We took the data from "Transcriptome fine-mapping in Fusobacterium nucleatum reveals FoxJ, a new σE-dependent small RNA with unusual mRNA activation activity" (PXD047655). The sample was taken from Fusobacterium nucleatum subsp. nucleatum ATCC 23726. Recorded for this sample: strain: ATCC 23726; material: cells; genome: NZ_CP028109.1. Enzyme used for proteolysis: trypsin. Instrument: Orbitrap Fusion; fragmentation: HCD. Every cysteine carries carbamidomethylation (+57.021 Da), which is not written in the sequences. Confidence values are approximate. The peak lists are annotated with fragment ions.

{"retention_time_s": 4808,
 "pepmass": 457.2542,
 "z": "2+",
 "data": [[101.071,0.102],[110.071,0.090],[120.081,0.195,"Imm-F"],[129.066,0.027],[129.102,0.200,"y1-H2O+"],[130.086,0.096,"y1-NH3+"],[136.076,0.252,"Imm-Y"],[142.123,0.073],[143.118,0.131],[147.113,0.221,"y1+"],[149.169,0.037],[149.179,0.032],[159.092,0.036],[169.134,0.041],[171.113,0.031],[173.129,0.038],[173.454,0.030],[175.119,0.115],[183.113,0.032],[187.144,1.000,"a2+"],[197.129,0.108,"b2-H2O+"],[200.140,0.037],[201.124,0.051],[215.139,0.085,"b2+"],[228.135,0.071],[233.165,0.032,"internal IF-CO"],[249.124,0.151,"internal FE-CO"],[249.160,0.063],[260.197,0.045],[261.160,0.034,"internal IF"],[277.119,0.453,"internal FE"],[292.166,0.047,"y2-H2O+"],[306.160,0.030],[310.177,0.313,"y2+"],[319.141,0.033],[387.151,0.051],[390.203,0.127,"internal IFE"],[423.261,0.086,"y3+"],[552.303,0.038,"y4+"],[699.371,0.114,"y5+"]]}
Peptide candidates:
* TIFEIYK (95%)
Error: -2.0 ppm
Bonds covered: 5 of 6
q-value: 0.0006
Protein's organism: Fusobacterium nucleatum
Neutral mass: 912.494 Da